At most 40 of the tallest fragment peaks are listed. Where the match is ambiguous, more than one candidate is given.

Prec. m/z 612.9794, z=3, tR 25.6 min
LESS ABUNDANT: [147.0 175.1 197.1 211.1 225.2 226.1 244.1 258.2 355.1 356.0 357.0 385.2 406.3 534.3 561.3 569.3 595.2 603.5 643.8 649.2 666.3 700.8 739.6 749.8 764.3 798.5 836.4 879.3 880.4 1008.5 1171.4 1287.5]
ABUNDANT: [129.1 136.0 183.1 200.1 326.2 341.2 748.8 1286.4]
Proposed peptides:
1. KLVPLDYEDDDKTSAK (99%)
Modified residues: none | Calculated mass: 1835.9153 Da | Mass error: +0.6 ppm | Taxon: Xenopus laevis | Precursor neutral mass: 1835.916 Da | Order taken from the database: K1-L2, K12-A15
Fragment ions: y13^2 748.8, y1-H2O 129.1, imm. Y 136.0, b3 341.2, y11 1286.4, y2-H2O 200.1, y8 879.3, y1 147.0, y5 534.3, y6 649.2, y10 1171.4, b6 666.3, b10^2 595.2, b2-NH3 225.2, y11 13C 1287.5, y12^2 700.8, y9 1008.5, y4 or b7-H2O^2 406.3, y7 764.3, y14^2 798.5

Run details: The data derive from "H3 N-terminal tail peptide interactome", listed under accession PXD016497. Species sampled: Xenopus laevis. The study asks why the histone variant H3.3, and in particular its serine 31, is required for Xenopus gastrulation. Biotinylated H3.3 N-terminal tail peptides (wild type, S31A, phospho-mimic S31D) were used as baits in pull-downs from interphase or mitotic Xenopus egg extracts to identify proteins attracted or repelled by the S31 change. Sample conditions: material: egg extract; extract: biotinylated H3.3 N-terminal tail peptide pull-down, streptavidin beads. The proteins had been digested by trypsin. Instrument used: Orbitrap Fusion. Fragmentation used: HCD. Fragment masses are of low resolution, good to about 0.5 m/z.